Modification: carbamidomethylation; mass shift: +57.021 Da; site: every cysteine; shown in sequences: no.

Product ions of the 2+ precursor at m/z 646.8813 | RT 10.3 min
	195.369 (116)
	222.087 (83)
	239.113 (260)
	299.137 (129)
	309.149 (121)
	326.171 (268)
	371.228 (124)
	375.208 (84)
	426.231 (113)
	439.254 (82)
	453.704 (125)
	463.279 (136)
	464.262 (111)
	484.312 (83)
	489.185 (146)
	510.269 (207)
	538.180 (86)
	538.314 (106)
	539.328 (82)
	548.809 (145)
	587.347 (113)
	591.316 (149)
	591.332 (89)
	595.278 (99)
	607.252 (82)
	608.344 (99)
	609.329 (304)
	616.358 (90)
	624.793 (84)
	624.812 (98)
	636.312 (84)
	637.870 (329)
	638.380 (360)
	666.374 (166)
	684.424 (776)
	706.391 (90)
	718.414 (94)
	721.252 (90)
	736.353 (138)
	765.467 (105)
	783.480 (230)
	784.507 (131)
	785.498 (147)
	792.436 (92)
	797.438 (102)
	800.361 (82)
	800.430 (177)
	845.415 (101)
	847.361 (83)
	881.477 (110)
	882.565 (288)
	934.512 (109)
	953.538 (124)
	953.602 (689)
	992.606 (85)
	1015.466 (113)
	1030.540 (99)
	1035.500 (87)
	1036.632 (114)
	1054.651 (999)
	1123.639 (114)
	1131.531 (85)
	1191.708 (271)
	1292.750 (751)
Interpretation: THTAVVPLDLVK (0.99)
Mods: none
Chemical formula: C59H101N15O17
Theoretical neutral mass: 1291.7500 Da
Intensity explained: 55%
Species: Mus musculus
Cleavage: one end was not made by the enzyme
Assignments:
  684.424 y6
  882.565 y8
  953.602 y9
  1054.651 y10
  1191.708 y11
  239.113 b2
  510.269 b5
  609.329 b6
  706.391 b7
  934.512 b9
  1036.632 y10-H2O
  587.347 y11-H2O++
  591.332 b6-H2O
  637.870 precursor-H2O++
  638.380 precursor-NH3++
  1292.750 precursor
  326.171 int(PLD)
  371.228 int(TAVV)
  439.254 int(PLDL)

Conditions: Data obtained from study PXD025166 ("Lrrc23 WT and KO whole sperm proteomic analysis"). Sample source (organism): Mus musculus. Sperm lysed in 6 M urea, methanol-chloroform precipitation, Rapigest, DTT reduction, iodoacetamide alkylation, in-solution trypsin digestion, C18 tip cleanup; nanoLC C18 18-min gradient on timsTOF Pro, positive mode. The protease here was trypsin. Acquisition was done on timsTOF Pro.